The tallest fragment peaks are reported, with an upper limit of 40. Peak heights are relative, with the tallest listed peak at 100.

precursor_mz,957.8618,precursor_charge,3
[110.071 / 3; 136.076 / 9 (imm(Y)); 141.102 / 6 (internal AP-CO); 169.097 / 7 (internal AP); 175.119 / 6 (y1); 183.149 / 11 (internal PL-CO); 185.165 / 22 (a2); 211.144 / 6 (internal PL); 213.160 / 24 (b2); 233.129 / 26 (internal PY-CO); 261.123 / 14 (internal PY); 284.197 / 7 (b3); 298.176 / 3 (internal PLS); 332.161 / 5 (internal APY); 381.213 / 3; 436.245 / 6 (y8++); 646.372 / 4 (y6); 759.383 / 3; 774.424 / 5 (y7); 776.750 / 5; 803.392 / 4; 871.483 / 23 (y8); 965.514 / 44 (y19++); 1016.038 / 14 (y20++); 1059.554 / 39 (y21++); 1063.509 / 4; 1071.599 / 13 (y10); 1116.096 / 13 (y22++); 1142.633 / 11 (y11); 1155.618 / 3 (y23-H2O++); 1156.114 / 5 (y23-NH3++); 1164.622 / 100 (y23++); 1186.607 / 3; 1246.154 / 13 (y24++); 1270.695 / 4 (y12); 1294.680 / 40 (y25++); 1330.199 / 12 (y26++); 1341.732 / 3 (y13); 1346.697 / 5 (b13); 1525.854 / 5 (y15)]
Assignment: VIAPYPLSTPVADIAAQALSPQGIVAMR with a sodium ion in place of a proton (+21.982 Da); the site is not settled, 0.90
Measured neutral mass: 2870.564 Da

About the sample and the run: Peptides were generated by digestion with trypsin. Fragmentation mode: HCD.